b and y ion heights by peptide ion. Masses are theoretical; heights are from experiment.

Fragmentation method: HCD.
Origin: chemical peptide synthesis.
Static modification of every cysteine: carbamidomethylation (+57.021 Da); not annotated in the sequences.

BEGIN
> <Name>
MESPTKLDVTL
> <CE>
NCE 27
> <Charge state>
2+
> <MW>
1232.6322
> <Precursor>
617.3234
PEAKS
• 132.102=320 <y1>
• 233.150=820 <y2>
• 261.090=1000 <b2>
• 348.122=420 <b3>
• 443.766=150 <y8++>
• 451.718=60 <b8++>
• 487.282=180 <y9++>
• 501.252=50 <b9++>
• 546.223=20 <b5>
• 551.776=170 <b10++>
• 688.424=40 <y6>
• 787.402=60 <b7>
• 789.472=70 <y7>
• 886.524=590 <y8>
• 902.429=230 <b8>
• 973.556=950 <y9>
• 1001.497=680 <b9>
• 1102.545=330 <b10>
END

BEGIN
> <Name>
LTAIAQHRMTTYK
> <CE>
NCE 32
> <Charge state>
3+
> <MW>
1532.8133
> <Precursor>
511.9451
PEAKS
• 147.113=160 <y1>
• 215.139=230 <b2>
• 286.176=40 <b3>
• 310.176=90 <y2>
• 411.224=60 <y3>
• 468.740=40 <y7++>
• 532.769=80 <y8++>
• 568.287=420 <y9++>
• 624.830=370 <y10++>
• 660.348=1000 <y11++>
• 710.872=730 <y12++>
• 799.413=40 <y6>
• 936.472=110 <y7>
• 1064.531=60 <y8>
• 1135.568=90 <y9>
END

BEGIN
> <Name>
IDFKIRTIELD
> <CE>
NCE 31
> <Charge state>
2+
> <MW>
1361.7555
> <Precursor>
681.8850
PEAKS
• 134.045=170 <y1>
• 229.118=480 <b2>
• 247.129=420 <y2>
• 376.187=120 <b3>
• 387.237=20 <b6++>
• 437.761=70 <b7++>
• 494.303=290 <b8++>
• 504.282=60 <b4>
• 558.824=830 <b9++>
• 567.830=1000 <y9++>
• 615.366=420 <b10++>
• 617.366=100 <b5>
• 625.343=470 <y10++>
• 746.404=400 <y6>
• 773.467=50 <b6>
• 859.488=740 <y7>
• 874.515=100 <b7>
• 987.583=510 <y8>
• 1116.641=540 <b9>
• 1134.652=300 <y9>
• 1229.725=30 <b10>
• 1249.679=150 <y10>
END

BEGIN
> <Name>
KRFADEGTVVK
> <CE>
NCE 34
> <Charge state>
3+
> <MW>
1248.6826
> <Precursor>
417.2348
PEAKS
• 147.113=1000 <y1>
• 173.128=132 <y3++>
• 223.652=29 <y4++>
• 246.181=691 <y2>
• 252.163=44 <y5++>
• 285.203=73 <b2>
• 309.672=176 <b5++>
• 345.250=176 <y3>
• 374.198=44 <y7++>
• 402.704=59 <b7++>
• 432.272=29 <b3>
• 446.297=88 <y4>
• 453.227=191 <b8++>
• 502.762=73 <b9++>
• 503.319=529 <y5>
• 618.336=397 <b5>
• 632.361=118 <y6>
• 747.388=147 <y7>
• 804.400=147 <b7>
• 905.448=235 <b8>
• 1004.516=103 <b9>
END

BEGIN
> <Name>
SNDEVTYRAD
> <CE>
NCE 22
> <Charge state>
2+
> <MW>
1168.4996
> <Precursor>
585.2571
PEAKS
• 134.045=80 <y1>
• 202.082=320 <b2>
• 205.082=200 <y2>
• 317.109=200 <b3>
• 361.183=190 <y3>
• 446.152=330 <b4>
• 483.220=100 <b8++>
• 518.738=380 <b9++>
• 524.246=230 <y4>
• 545.220=230 <b5>
• 625.294=1000 <y5>
• 646.268=80 <b6>
• 724.362=430 <y6>
• 853.405=180 <y7>
• 965.432=130 <b8>
• 968.432=370 <y8>
END

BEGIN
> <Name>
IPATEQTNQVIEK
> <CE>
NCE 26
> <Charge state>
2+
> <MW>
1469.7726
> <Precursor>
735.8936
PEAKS
• 147.113=40 <y1>
• 211.144=60 <b2>
• 276.155=100 <y2>
• 282.181=50 <b3>
• 383.229=30 <b4>
• 389.239=90 <y3>
• 488.308=30 <y4>
• 512.271=30 <b5>
• 595.307=20 <y10++>
• 616.366=10 <y5>
• 630.825=10 <y11++>
• 640.330=30 <b6>
• 679.352=1000 <y12++>
• 730.409=40 <y6>
• 741.378=10 <b7>
• 831.457=80 <y7>
• 855.421=10 <b8>
• 959.516=100 <y8>
• 983.479=50 <b9>
• 1082.548=90 <b10>
• 1088.558=80 <y9>
• 1189.606=130 <y10>
• 1195.632=60 <b11>
• 1260.643=160 <y11>
• 1324.674=20 <b12>
• 1357.696=40 <y12>
END

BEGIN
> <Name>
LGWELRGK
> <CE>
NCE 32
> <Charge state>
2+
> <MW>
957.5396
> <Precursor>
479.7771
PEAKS
• 147.113=40 <y1>
• 171.113=150 <b2>
• 204.134=40 <y2>
• 357.192=60 <b3>
• 360.235=90 <y3>
• 394.724=450 <y6++>
• 423.235=620 <y7++>
• 473.319=470 <y4>
• 486.235=40 <b4>
• 602.362=770 <y5>
• 755.420=30 <b6>
• 788.441=400 <y6>
• 812.441=20 <b7>
• 845.463=1000 <y7>
END

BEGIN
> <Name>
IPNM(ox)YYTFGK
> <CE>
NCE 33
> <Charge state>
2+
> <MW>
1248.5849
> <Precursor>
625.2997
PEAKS
• 147.113=100 <y1>
• 204.134=280 <y2>
• 211.144=50 <b2>
• 325.187=20 <b3>
• 351.203=180 <y3>
• 452.250=190 <y4>
• 472.222=20 <b4>
• 520.231=40 <y8++>
• 568.758=1000 <y9++>
• 615.314=190 <y5>
• 635.286=20 <b5>
• 778.377=200 <y6>
• 798.349=10 <b6>
• 899.397=10 <b7>
• 925.412=120 <y7>
• 1039.455=250 <y8>
• 1136.508=90 <y9>
END

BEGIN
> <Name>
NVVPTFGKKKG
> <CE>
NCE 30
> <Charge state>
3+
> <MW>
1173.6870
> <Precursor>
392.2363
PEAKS
• 204.134=50 <y2>
• 214.119=90 <b2>
• 313.187=20 <b3>
• 332.229=40 <y3>
• 332.711=20 <y6++>
• 383.235=70 <y7++>
• 431.761=1000 <y8++>
• 460.324=10 <y4>
• 481.295=150 <y9++>
• 486.287=30 <b9++>
• 517.346=60 <y5>
• 664.414=120 <y6>
• 765.462=120 <y7>
• 862.515=50 <y8>
END

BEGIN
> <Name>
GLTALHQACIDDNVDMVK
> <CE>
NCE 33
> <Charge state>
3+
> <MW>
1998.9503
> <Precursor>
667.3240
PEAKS
• 147.113=768 <y1>
• 171.113=556 <b2>
• 246.181=212 <y2>
• 272.160=222 <b3>
• 343.198=81 <b4>
• 377.222=354 <y3>
• 492.249=535 <y4>
• 591.317=283 <y5>
• 593.341=101 <b6>
• 705.360=344 <y6>
• 721.399=162 <b7>
• 772.845=333 <y13++>
• 792.436=283 <b8>
• 820.387=515 <y7>
• 864.906=131 <y15++>
• 915.430=414 <y16++>
• 935.414=1000 <y8>
• 952.467=323 <b9>
• 1048.498=323 <y9>
• 1065.551=121 <b10>
• 1208.529=162 <y10>
• 1279.566=172 <y11>
• 1407.624=101 <y12>
END

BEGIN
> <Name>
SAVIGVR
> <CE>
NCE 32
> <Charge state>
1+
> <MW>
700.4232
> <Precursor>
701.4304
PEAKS
• 159.076=160 <b2>
• 175.119=830 <y1>
• 258.145=1000 <b3>
• 331.209=90 <y3>
• 371.229=110 <b4>
• 428.250=260 <b5>
• 444.293=90 <y4>
END

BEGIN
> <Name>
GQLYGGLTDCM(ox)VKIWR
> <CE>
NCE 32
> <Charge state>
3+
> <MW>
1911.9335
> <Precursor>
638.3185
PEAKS
• 175.119=200 <y1>
• 186.087=1000 <b2>
• 299.171=290 <b3>
• 361.198=220 <y2>
• 474.282=200 <y3>
• 504.760=80 <y7++>
• 562.273=50 <y8++>
• 602.377=160 <y4>
• 612.797=200 <y9++>
• 669.339=60 <y10++>
• 689.362=20 <b7>
• 697.850=130 <y11++>
• 701.446=80 <y5>
• 726.360=530 <y12++>
• 776.879=100 <b14++>
• 790.409=20 <b8>
• 807.892=300 <y13++>
• 848.481=40 <y6>
• 864.434=120 <y14++>
• 928.463=10 <y15++>
• 1008.512=100 <y7>
• 1123.539=90 <y8>
• 1224.586=110 <y9>
• 1451.713=20 <y12>
• 1855.919=10 <y15>
END